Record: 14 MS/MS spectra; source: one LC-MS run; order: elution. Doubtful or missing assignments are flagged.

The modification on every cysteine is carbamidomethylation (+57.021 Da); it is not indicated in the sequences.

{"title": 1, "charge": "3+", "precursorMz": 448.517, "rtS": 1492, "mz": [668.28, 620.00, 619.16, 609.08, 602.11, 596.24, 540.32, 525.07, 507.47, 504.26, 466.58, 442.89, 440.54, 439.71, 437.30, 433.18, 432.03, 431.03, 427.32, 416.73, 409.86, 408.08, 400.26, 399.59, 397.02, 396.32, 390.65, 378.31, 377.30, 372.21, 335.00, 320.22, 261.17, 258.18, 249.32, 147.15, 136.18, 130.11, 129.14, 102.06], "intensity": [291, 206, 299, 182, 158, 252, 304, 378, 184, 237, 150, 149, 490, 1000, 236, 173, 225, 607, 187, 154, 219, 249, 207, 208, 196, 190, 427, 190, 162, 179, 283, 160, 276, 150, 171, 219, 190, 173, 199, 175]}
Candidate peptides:
  EHEEAEN(deam)NEGGK | fair, 75%
  EHEEAENN(deam)EGGK | speculative, 20%
The fragments leave the site open.
Peak labels, taking the likeliest candidate:
- 525.07: b4
- 619.16: y6
- 261.17: y3
- 596.24: b5
- 504.26: y5
- 147.15: y1
- 129.14: y1-H2O
- 396.32: b3
- 372.21: y4-H2O
- 102.06: a1

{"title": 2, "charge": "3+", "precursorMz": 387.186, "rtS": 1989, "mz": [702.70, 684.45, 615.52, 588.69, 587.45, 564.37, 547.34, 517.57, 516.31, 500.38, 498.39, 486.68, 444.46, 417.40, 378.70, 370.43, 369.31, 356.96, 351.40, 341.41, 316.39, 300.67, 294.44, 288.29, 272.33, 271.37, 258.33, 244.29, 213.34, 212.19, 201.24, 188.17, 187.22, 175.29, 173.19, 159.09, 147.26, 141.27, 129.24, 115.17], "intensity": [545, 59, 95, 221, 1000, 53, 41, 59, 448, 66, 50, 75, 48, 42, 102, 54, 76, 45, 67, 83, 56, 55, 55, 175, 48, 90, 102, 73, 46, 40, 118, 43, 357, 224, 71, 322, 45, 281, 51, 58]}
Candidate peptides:
  GQ(deam)EEAGAGGRAR | tentative, 40%
  anything else | tentative, 60%
Peak labels:
- 587.45: y6
- 516.31: b5
- 187.22: b2
- 175.29: y1
- 288.29: a3
- 351.40: b8²⁺
- 294.44: y6²⁺

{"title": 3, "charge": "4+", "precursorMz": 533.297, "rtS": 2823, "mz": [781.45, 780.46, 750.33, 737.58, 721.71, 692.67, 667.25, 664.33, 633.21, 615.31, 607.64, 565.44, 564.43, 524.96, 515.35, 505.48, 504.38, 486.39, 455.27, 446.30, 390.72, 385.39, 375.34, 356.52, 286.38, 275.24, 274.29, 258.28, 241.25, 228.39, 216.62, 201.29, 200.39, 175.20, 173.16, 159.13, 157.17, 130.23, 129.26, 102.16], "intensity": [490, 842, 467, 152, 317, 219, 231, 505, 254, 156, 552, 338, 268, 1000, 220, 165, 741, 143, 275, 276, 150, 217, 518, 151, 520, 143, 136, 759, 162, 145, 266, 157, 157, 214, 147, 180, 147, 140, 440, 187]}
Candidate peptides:
  KEGTTLGLTVSGGIDKDGKPR with an M+1 precursor | tentative, 40%
  TGAKLPVKWMALESLQTQK with an M+1 precursor | speculative, 10%
  anything else | tentative, 50%
More than one peptide fits the precursor and some of the fragments.
Peak labels, taking the likeliest candidate:
- 258.28: b2
- 750.33: y15²⁺
- 565.44: y11²⁺
- 721.71: y14²⁺
- 175.20: y1
- 615.31: y12²⁺
- 157.17: y1-H2O

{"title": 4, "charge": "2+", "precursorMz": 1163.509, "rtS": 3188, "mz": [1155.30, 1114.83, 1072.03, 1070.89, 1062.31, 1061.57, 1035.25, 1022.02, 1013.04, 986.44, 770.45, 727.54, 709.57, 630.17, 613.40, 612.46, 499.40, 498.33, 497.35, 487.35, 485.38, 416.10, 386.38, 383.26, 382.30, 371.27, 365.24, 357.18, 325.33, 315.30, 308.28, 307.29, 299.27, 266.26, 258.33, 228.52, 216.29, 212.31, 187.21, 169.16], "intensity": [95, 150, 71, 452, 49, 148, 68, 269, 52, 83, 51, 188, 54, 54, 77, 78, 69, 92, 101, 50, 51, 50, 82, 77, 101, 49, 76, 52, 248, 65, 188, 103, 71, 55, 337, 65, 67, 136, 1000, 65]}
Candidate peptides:
  NPLGDDDASATAS(ph)KTETSQVAPA | speculative, 20%
  NPLGDDDASATASKTETS(ph)QVAPA | speculative, 20%
  NPLGDDDAS(ph)ATASKTETSQVAPA | speculative, 15%
  NPLGDDDASATASKT(ph)ETSQVAPA | speculative, 10%
  anything else | speculative, 35%
The fragments leave the site open.
Peak labels, taking the likeliest candidate:
- 187.21: y2
- 1070.89: b21²⁺
- 258.33: y3
- 325.33: b3
- 308.28: b3-NH3
- 727.54: b7
- 1114.83: parent-H3PO4²⁺
- 1061.57: b21-H2O²⁺
- 212.31: b2
- 307.29: b3-H2O
- 382.30: b4
- 497.35: b5
- 986.44: b20-H3PO4²⁺
- 612.46: b6
- 365.24: b4-NH3
- 169.16: y2-H2O
- 709.57: b7-H2O
- 770.45: a8
- 485.38: y5

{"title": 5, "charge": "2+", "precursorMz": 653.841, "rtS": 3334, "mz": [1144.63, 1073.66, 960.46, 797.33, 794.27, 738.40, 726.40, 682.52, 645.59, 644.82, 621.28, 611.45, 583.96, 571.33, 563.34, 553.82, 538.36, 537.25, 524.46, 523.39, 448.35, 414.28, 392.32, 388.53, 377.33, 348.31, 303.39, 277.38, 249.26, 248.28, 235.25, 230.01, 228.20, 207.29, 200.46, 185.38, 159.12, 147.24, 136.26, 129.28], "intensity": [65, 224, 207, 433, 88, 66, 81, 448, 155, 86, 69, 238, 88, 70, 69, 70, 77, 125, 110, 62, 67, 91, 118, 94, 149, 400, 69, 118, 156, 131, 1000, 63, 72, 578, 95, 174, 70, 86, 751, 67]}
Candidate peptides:
  NLWVSGLSSSTR | tentative, 55%
  anything else | tentative, 45%
Peak labels:
- 537.25: y5
- 414.28: b3
- 794.27: y8
- 644.82: parent-H2O²⁺
- 228.20: b2
- 159.12: immonium W

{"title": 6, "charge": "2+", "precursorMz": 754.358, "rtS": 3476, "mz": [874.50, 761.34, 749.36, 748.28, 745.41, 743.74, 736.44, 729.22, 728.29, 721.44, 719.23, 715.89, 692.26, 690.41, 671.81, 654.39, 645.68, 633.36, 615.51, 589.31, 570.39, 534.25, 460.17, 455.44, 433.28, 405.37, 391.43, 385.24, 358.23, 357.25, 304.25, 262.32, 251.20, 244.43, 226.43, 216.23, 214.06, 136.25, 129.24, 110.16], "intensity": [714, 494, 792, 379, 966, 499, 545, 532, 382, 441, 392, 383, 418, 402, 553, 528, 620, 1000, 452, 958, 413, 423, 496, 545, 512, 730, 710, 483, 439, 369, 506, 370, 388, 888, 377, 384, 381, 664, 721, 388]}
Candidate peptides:
  MGDETVLQDLSGNK with an M+1 precursor | firm, 99%
Organism: Mus musculus
Peak labels:
- 633.36: b6 or y6
- 405.37: y4
- 129.24: y1-H2O
- 874.50: y8 or b8
- 433.28: b4
- 304.25: b3
- 761.34: y7
- 534.25: b5

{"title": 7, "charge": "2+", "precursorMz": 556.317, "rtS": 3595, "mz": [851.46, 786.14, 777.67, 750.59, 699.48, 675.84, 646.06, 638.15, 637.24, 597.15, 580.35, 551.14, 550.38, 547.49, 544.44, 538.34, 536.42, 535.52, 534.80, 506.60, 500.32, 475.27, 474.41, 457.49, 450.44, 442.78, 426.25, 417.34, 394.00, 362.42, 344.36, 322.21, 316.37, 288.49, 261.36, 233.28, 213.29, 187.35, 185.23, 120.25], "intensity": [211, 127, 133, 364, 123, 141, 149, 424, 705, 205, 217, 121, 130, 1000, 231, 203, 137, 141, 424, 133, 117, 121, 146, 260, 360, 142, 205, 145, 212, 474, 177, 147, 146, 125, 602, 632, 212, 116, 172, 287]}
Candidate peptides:
  FLTLGSK(carb)FR | good, 85%
  anything else | speculative, 15%
Peak labels:
- 547.49: parent-H2O²⁺
- 637.24: y5
- 233.28: a2
- 261.36: b2
- 362.42: b3
- 750.59: y6
- 580.35: y4
- 851.46: y7
- 426.25: y7²⁺
- 344.36: b3-H2O
- 322.21: y2

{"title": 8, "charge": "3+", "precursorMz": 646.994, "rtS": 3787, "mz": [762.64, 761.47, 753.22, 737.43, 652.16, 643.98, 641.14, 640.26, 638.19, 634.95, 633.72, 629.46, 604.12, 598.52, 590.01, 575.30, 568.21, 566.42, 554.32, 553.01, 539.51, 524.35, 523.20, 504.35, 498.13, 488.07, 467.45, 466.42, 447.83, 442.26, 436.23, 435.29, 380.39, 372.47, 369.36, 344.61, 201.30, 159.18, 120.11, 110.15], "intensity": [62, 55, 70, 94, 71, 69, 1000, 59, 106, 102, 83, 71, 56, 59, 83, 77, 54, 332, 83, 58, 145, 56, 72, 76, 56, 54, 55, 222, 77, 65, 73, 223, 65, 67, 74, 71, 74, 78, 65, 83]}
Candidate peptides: unidentified

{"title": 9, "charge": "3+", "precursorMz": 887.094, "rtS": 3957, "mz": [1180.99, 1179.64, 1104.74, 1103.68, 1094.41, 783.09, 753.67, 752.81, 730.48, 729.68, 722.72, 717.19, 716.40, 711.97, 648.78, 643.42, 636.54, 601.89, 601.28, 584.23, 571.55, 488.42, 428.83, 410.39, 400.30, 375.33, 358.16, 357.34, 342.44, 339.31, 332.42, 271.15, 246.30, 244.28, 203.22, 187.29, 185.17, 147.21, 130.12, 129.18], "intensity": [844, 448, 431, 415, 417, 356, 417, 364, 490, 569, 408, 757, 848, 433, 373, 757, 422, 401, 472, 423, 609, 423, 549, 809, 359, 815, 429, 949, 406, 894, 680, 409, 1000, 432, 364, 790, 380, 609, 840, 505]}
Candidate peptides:
  EGLGVNEVHYVDNQDCIDLIEVK with an M+1 precursor | tentative, 50%
  EGLGVN(deam)EVHYVDNQDCIDLIEVK | speculative, 15%
  EGLGVNEVHYVDN(deam)QDCIDLIEVK | speculative, 15%
  EGLGVNEVHYVDNQ(deam)DCIDLIEVK | speculative, 10%
  anything else | speculative, 10%
Organism: Mus musculus
Peak labels, taking the likeliest candidate:
- 246.30: y2
- 357.34: b4
- 716.40: y6
- 375.33: y3
- 187.29: b2
- 147.21: y1
- 129.18: y1-H2O
- 601.28: y5
- 1104.74: y9
- 488.42: y4

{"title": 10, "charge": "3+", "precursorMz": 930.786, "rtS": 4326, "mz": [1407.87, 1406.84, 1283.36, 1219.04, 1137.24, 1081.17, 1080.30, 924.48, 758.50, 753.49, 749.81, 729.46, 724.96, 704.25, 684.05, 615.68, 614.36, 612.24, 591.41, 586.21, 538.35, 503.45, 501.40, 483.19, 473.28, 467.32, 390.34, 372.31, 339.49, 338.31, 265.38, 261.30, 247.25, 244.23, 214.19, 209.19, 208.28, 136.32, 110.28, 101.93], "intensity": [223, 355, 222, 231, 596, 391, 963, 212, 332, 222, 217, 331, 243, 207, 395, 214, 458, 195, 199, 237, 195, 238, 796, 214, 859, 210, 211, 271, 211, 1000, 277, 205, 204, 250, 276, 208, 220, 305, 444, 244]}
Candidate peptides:
  QPEYLDATGGTLHPYQMEGLNWLR with an M+1 precursor | tentative, 55%
  anything else | tentative, 45%
Peak labels:
- 1080.30: y19²⁺
- 614.36: b5-NH3
- 110.28: immonium H
- 1406.84: y11
- 758.50: y6
- 136.32: immonium Y
- 1407.87: y11 13C
- 924.48: parent-H2O³⁺
- 704.25: y11²⁺

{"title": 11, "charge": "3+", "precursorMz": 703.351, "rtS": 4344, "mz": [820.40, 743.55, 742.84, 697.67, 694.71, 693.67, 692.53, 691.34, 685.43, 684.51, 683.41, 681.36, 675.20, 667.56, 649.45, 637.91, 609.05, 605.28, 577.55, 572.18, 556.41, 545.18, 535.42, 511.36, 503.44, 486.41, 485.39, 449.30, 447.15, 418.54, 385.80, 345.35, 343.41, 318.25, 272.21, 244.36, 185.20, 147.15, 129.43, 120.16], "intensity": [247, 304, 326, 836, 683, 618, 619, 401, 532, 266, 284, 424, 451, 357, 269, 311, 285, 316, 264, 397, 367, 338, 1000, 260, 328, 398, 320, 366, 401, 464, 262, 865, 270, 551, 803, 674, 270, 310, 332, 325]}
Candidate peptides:
  FPEEEAPSTVLSQ(deam)SLFTPK | tentative, 40%
  FPEEEAPSTVLSQSLFTPK with an M+1 precursor | speculative, 25%
  anything else | speculative, 35%
Either deamidation, or the instrument picked a heavier isotope.
Peak labels, taking the likeliest candidate:
- 345.35: y3
- 697.67: parent-H2O³⁺
- 244.36: y2
- 692.53: y6
- 503.44: b4
- 120.16: immonium F
- 605.28: y5
- 147.15: y1
- 511.36: y9²⁺

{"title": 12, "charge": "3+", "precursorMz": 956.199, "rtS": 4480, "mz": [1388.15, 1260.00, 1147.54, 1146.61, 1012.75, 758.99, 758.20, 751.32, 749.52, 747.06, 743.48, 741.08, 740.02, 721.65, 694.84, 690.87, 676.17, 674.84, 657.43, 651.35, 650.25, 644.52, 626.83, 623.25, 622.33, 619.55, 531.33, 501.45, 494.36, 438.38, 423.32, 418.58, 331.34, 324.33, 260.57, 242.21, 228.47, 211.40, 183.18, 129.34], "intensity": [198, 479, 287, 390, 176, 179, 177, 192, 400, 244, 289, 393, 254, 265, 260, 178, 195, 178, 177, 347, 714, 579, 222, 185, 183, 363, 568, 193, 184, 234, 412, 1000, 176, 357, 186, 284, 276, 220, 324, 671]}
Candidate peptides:
  KVPILVAQEGDSLQQLNDSSVIISALK with an M+1 precursor | tentative, 45%
  KVPILVAQEGDSLQQ(deam)LNDSSVIISALK | speculative, 15%
  KVPILVAQEGDSLQQLN(deam)DSSVIISALK | speculative, 10%
  KVPILVAQEGDSLQ(deam)QLNDSSVIISALK | speculative, 10%
  anything else | speculative, 20%
Peak labels, taking the likeliest candidate:
- 418.58: y4
- 644.52: y6
- 531.33: y5
- 1260.00: y12
- 749.52: y14-H2O²⁺
- 1146.61: y11
- 619.55: b12²⁺
- 743.48: y7
- 1147.54: y11 13C
- 242.21: y2-H2O
- 228.47: b2
- 721.65: b7
- 694.84: y13²⁺
- 740.02: b14²⁺
- 438.38: b4
- 676.17: b13²⁺
- 331.34: y3

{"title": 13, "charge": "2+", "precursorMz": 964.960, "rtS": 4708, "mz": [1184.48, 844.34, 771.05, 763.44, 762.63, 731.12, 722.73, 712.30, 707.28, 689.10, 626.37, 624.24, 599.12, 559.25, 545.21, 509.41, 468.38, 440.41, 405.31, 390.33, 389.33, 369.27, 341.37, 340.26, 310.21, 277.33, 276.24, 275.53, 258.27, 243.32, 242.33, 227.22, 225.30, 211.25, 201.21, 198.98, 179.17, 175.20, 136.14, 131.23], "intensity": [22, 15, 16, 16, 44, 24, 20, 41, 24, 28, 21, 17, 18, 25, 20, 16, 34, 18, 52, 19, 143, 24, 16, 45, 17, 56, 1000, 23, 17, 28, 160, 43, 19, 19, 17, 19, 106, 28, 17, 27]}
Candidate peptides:
  SLGPLGGGGQTWEGSGVLPC | good, 90%
Peak labels:
- 276.24: y2
- 389.33: y3
- 179.17: y1
- 468.38: b5
- 390.33: y3 13C
- 201.21: b2

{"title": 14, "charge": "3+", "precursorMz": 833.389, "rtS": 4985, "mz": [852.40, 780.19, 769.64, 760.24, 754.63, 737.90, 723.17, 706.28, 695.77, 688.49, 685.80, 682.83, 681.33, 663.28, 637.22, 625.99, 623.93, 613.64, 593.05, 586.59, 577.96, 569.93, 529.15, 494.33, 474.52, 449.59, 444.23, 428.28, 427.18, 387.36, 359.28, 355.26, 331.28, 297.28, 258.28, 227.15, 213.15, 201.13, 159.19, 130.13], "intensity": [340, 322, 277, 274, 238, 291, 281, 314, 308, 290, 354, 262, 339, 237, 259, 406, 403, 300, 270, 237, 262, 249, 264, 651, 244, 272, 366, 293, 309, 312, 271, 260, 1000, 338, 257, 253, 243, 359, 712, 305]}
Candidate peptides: no reliable match

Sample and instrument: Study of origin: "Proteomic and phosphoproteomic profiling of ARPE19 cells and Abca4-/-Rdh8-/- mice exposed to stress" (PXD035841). The study's record names Homo sapiens and Mus musculus. The protease here was trypsin. MS/MS on Orbitrap Fusion Lumos, fragmentation by HCD. MS2 resolution: low (0.5 m/z tolerance).